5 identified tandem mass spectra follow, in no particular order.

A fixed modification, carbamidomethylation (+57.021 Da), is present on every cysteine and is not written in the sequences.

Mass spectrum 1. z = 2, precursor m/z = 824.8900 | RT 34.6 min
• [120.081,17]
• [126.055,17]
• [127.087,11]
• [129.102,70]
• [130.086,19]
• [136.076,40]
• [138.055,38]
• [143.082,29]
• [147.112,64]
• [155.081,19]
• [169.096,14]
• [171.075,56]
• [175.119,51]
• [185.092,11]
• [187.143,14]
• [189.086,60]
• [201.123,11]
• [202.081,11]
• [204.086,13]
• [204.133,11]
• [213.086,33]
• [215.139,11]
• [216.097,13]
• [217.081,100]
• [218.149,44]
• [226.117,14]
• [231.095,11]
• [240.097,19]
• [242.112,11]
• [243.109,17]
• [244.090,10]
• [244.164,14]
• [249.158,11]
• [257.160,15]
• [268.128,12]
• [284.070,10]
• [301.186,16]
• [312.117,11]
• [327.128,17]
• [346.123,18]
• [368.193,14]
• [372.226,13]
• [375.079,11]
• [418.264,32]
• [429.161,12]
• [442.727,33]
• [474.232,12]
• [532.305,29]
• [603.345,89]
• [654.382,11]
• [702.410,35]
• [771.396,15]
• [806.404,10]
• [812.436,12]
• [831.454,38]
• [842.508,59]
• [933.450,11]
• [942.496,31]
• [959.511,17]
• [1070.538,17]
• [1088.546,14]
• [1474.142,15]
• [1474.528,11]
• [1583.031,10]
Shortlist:
* SEETNQ[Deamidated]QEVANSLAK | high
* SEETN[Deamidated]QQEVANSLAK | very low
* SEETNQQEVANSLAK as its M+1 isotope | very low
Modified residues: deamidation on Q6; Protein: DnaJ homolog subfamily C member 13 (DNAJC13, O75165)
Peak identities for the leading candidate: 147.112 y1, 218.149 y2, 418.264 y4, 532.305 y5, 603.345 y6, 702.410 y7, 831.454 y8, 959.511 y9, 1088.546 y10, 217.081 b2, 346.123 b3, 129.102 y1-H2O, 130.086 y1-NH3, 201.123 y2-NH3, 1070.538 y10-H2O, 429.161 b4-H2O, 189.086 a2, 202.081 int NS, 213.086 int ET-H2O, 216.097 int TN, 231.095 int ET, 244.090 int NQ[Deamidated]

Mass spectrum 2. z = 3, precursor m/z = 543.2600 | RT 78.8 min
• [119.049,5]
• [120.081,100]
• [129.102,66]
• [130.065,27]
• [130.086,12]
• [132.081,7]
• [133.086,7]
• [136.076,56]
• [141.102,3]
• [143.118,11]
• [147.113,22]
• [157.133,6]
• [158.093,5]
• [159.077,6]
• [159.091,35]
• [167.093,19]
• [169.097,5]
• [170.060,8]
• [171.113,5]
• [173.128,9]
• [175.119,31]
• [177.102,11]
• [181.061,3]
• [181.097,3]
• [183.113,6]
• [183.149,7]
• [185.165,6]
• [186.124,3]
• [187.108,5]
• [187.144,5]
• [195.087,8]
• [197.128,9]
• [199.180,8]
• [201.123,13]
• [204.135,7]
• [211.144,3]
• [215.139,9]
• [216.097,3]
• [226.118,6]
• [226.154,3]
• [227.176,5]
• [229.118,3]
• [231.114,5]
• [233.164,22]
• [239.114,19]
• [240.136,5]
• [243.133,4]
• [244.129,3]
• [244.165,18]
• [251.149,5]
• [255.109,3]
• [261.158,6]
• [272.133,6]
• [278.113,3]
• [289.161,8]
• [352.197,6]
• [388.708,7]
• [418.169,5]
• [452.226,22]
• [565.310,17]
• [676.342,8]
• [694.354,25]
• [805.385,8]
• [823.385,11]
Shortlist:
* FIKDN[Deamidated]WEELYNR | high
Modified residues: deamidation on N5; Protein: Puromycin-sensitive aminopeptidase (NPEPPS, P55786)
Peak identities: 175.119 y1, 289.161 y2, 452.226 y3, 565.310 y4, 694.354 y5, 823.385 y6, 261.158 b2, 805.385 b6, 158.093 y1-NH3, 272.133 y2-NH3, 676.342 y5-H2O, 186.124 b3-H2O(2+), 244.129 b4-NH3(2+), 233.164 a2, 215.139 int EL-CO, 243.133 int EL, 278.113 int YN, 120.081 imm F, 136.076 imm Y, 159.091 imm W

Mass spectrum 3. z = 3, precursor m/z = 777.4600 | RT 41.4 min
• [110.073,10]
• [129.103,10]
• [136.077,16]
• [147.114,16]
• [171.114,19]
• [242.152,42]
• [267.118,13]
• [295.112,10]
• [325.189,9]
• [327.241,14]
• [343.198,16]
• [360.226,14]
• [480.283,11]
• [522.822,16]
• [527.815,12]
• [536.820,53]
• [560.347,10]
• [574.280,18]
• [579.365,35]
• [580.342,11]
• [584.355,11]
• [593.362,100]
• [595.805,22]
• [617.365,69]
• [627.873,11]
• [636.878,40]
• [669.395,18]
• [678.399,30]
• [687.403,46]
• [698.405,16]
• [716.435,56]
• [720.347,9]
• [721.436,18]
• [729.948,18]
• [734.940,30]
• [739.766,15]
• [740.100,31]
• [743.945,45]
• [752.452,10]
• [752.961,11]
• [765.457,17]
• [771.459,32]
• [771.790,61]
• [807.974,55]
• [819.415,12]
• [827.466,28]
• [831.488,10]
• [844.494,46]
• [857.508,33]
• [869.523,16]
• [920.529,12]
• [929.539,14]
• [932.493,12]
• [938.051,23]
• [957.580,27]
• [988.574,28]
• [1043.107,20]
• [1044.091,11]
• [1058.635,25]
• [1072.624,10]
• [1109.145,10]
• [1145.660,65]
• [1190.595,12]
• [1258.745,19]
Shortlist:
* IGALTHKITHLSTLQVGSLNVK | very high
Modified residues: none; Protein: Hydroxyacylglutathione hydrolase, mitochondrial (HAGH, Q16775)
Peak identities: 147.114 y1, 360.226 y3, 560.347 y5, 617.365 y6, 716.435 y7, 844.494 y8, 957.580 y9, 1058.635 y10, 1145.660 y11, 1258.745 y12, 698.405 y13(2+), 869.523 y16(2+), 938.051 y17(2+), 988.574 y18(2+), 1109.145 y21(2+), 739.766 y21(3+), 171.114 b2, 242.152 b3, 721.436 b7, 1072.624 b10, 536.820 b10(2+), 593.362 b11(2+), 636.878 b12(2+), 687.403 b13(2+), 743.945 b14(2+), 807.974 b15(2+), 857.508 b16(2+), 929.539 b18(2+), 1043.107 b20(2+), 129.103 y1-H2O, 343.198 y3-NH3, 827.466 y8-NH3, 527.815 b10-H2O(2+), 584.355 b11-H2O(2+), 627.873 b12-H2O(2+), 678.399 b13-H2O(2+), 734.940 b14-H2O(2+), 920.529 b18-H2O(2+), 771.459 prec-H2O(3+), 771.790 prec-NH3(3+), 110.073 imm H, 740.100 y21(3+) 13C

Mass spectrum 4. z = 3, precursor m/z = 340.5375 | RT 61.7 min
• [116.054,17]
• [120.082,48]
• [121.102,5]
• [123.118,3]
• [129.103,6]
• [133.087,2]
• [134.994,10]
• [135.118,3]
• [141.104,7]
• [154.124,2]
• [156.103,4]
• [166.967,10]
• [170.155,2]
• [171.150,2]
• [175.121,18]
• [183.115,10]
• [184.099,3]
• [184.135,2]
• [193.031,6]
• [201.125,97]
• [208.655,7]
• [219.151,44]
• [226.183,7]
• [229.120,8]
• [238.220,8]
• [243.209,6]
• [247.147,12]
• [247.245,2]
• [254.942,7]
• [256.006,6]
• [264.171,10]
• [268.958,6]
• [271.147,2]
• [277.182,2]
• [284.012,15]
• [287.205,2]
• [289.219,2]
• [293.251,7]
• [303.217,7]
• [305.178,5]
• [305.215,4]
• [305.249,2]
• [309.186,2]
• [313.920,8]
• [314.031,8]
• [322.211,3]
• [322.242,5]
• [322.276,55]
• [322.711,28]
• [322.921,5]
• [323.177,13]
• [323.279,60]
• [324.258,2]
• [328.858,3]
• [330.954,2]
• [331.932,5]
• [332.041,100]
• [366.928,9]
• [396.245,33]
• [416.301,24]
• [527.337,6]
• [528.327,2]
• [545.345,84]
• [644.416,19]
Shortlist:
* DLFVELKR | very high
Modified residues: none; Protein: Glypican-4 (GPC4, O75487)
Peak identities: 175.121 y1, 303.217 y2, 416.301 y3, 208.655 y3(2+), 545.345 y4, 644.416 y5, 322.711 y5(2+), 396.245 y6(2+), 229.120 b2, 527.337 y4-H2O, 264.171 y4-H2O(2+), 201.125 a2, 219.151 int FV-CO, 247.147 int FV, 120.082 imm F

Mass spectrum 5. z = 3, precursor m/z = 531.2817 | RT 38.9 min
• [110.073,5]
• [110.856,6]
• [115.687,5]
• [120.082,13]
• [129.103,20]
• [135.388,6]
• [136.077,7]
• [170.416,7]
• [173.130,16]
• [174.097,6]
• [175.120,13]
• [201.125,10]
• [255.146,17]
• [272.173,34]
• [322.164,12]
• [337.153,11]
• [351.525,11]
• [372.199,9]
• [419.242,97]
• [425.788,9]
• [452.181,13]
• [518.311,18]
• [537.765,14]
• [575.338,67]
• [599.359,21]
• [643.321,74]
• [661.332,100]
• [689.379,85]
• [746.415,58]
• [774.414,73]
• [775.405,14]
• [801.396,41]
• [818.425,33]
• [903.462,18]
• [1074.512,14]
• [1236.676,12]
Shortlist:
* RSQTTSLENGVFPR | very high
Modified residues: none; Protein: Folliculin-interacting protein 1 (FNIP1, Q8TF40)
Peak identities: 175.120 y1, 272.173 y2, 419.242 y3, 518.311 y4, 575.338 y5, 689.379 y6, 818.425 y7, 372.199 b3, 661.332 b6, 774.414 b7, 903.462 b8, 1074.512 b10, 537.765 b10(2+), 255.146 y2-NH3, 801.396 y7-NH3, 643.321 b6-H2O, 322.164 b6-H2O(2+), 746.415 a7, 173.130 int SL-CO, 201.125 int SL, 120.082 imm F

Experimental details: The sample under study is from Homo sapiens. Proteins were proteolysed with trypsin. Tandem mass spectra were obtained by HCD.